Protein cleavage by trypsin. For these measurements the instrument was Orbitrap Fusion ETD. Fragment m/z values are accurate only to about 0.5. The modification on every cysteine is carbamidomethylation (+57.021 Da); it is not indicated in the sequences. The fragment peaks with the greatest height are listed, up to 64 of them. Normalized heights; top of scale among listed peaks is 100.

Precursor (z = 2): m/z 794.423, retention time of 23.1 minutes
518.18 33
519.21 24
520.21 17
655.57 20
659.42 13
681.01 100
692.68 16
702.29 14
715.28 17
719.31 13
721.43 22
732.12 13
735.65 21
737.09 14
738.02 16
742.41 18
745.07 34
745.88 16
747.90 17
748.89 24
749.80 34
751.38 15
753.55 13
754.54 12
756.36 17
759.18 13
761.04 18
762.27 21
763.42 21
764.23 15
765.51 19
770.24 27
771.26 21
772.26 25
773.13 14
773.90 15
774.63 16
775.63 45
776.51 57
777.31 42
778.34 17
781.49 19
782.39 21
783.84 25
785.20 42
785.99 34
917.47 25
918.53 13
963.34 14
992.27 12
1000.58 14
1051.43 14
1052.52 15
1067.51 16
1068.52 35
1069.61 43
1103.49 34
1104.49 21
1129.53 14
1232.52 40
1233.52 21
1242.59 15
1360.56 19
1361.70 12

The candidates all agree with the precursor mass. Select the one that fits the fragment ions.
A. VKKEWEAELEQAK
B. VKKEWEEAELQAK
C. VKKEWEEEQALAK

B fits best.

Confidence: confident
Fragment matches: 681.01 = y11^2, 785.20 = precursor-H2O^2, 1232.52 = y10, 745.07 = y12^2, 1103.49 = y9, 917.47 = y8, 1104.49 = y9 13C, 1233.52 = y10 13C, 782.39 = b6-H2O, 1360.56 = y11, 1242.59 = b10, 1000.58 = b8, 1129.53 = b9, 918.53 = y8 13C, 659.42 = y6, 1361.70 = y11 13C